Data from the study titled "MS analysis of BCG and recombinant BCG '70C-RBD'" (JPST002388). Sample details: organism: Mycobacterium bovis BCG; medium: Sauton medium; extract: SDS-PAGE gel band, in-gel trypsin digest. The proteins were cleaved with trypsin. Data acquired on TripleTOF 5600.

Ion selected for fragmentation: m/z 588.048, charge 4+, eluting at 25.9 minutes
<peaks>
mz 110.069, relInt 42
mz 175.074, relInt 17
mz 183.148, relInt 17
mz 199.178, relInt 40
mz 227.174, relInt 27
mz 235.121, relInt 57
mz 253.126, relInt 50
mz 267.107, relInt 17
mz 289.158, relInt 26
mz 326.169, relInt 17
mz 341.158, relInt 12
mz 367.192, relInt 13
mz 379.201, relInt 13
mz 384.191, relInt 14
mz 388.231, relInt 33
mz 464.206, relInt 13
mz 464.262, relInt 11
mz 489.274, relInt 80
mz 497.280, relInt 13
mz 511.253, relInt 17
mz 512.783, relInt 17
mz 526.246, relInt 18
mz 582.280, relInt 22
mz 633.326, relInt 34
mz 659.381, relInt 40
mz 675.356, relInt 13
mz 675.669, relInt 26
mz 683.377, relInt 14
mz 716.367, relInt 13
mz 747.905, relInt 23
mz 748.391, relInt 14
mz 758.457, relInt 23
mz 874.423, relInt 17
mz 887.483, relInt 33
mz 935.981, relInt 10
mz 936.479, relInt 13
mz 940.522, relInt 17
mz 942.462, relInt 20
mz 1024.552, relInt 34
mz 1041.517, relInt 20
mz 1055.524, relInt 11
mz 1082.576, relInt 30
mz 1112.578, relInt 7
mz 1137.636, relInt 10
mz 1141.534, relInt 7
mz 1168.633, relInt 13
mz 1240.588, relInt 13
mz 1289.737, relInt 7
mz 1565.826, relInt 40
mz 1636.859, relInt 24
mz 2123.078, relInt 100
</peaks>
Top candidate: DSPLDGQAAEDLLHEVGITVNR [99%]
Molecular formula: C99H161N29O37; Explained intensity: 46%; Bonds covered: 14 of 21; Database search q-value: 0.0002
Peak identities: 289.158: y2+ | 388.231: y3+ | 489.274: y4+ | 659.381: y6+ | 758.457: y7+ | 887.483: y8+ | 1024.552: y9+ | 512.783: y9++ | 1137.636: y10+ | 683.377: y12++ | 747.905: y13++ | 1565.826: y14+ | 1636.859: y15+ | 716.367: y20+++ | 874.423: b17++ | 175.074: a2+ | 227.174: int LL | 267.107: int HE | 326.169: int PLD | 511.253: int PLDGQ | 110.069: imm. H